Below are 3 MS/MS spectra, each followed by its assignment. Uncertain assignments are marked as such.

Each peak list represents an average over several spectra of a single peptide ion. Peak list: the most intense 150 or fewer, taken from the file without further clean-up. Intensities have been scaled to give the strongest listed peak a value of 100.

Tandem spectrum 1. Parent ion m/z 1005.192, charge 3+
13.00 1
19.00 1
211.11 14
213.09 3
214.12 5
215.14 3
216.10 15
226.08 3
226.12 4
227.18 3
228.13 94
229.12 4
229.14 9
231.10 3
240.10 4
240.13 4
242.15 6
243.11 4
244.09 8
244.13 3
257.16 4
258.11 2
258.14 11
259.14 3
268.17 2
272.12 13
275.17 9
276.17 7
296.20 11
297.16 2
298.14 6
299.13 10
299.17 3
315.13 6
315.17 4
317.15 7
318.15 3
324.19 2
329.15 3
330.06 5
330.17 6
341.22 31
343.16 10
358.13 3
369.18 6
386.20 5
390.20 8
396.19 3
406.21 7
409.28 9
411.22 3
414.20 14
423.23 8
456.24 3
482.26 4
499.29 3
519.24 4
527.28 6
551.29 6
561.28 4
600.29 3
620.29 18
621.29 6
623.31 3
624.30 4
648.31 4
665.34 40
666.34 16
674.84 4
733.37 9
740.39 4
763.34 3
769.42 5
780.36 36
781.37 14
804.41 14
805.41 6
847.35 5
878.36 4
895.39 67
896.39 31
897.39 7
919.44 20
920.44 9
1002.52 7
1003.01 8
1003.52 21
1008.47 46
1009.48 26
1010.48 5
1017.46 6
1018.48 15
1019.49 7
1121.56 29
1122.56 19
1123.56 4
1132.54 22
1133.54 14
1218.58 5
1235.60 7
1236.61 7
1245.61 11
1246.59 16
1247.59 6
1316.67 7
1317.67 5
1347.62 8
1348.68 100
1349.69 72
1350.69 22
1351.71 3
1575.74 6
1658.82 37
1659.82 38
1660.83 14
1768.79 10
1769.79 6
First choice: VWKLVYEHTAKGDVAALNVDALTEDQK (highly likely)
Matched intensity: 19% | Order not fixed by the main ion series: V1-K11, G12-A15, N18-V19, Q26-K27
Ions assigned: 275.17 [y2] | 390.20 [y3] | 519.24 [y4] | 620.29 [y5] | 733.37 [y6] | 804.41 [y7] | 919.44 [y8] | 1132.54 [y10] | 623.31 [y11²⁺] | 1316.67 [y12] | 1658.82 [y16] | 257.16 [y2-H2O] | 258.14 [y2-NH3] | 1235.60 [y23-NH3²⁺] | 621.29 [y5 13C] | 805.41 [y7 13C] | 920.44 [y8 13C] | 1133.54 [y10 13C] | 1317.67 [y12 13C] | 1659.82 [y16 13C] | 1660.83 [y16 13C2]

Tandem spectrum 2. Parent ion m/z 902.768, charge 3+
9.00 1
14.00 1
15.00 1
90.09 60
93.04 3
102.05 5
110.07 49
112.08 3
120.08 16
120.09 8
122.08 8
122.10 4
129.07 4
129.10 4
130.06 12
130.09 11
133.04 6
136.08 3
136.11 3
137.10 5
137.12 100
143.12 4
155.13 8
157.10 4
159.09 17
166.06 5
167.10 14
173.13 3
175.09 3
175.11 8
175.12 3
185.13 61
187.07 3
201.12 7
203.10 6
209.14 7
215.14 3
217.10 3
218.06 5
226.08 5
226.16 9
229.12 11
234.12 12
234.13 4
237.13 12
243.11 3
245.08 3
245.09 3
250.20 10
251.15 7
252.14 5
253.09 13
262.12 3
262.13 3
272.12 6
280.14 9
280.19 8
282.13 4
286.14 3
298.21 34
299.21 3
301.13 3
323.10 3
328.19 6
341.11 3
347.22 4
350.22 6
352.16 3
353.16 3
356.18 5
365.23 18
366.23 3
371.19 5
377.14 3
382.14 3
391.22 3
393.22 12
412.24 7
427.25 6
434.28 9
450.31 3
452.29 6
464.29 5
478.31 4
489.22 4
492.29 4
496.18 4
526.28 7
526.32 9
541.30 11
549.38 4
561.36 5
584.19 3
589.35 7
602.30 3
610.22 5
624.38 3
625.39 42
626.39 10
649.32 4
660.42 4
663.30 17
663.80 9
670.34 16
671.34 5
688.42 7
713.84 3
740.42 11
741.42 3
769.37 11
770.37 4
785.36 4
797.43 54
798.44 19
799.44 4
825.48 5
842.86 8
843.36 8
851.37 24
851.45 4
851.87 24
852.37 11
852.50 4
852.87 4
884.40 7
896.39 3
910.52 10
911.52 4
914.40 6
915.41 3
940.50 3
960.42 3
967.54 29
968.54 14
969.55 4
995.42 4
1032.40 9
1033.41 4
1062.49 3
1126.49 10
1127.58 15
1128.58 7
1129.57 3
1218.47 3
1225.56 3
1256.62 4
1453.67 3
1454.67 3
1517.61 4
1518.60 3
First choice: not identified

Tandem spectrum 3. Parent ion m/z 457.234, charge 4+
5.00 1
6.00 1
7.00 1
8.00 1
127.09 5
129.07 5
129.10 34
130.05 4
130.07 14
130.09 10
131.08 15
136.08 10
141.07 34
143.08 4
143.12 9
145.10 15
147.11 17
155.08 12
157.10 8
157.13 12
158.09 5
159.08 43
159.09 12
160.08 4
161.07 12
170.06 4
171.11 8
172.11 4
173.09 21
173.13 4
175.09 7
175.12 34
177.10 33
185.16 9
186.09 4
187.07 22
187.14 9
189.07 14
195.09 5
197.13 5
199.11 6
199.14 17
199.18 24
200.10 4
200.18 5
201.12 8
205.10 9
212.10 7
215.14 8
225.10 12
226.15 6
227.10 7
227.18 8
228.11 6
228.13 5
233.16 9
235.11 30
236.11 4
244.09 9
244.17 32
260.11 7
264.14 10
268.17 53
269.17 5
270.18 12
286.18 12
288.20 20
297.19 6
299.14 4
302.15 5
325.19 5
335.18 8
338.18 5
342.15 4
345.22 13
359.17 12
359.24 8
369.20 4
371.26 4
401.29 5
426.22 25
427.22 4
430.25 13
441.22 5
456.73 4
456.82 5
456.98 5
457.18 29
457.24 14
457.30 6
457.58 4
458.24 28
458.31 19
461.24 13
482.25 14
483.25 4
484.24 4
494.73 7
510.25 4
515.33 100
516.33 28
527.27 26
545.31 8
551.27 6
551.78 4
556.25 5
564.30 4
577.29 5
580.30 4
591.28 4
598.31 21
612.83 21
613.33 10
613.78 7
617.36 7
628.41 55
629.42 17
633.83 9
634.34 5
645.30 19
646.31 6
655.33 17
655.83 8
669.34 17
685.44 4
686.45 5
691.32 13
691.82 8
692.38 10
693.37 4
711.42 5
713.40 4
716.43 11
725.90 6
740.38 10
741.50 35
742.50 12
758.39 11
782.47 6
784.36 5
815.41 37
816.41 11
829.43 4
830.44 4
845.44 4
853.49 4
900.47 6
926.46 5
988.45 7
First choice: GEGMAIAK[Propionamide]AWAAATGGHR (almost certain)
Matched intensity: 19% | Order not fixed by the main ion series: G1-E2, M4-K8, G16-H17
Ions assigned: 175.12 [y1] | 369.20 [y3] | 426.22 [y4] | 527.27 [y5] | 264.14 [y5²⁺] | 598.31 [y6] | 200.10 [y6³⁺] | 669.34 [y7] | 335.18 [y7²⁺] | 740.38 [y8] | 926.46 [y9] | 187.07 [b2] | 244.09 [b3] | 829.43 [b8] | 900.47 [b9] | 551.27 [b17³⁺] | 158.09 [y1-NH3] | 205.10 [y4-NH3²⁺] | 510.25 [y5-NH3] | 580.30 [y6-H2O] | 159.08 [a2] | 457.24 [p⁴⁺] | 260.11 [internal GMA] | 159.09 [imm. W] | 160.08 [a2 13C] | 427.22 [y4 13C] | 830.44 [b8 13C]

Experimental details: Taxon: Escherichia coli. The method of fragmentation was HCD.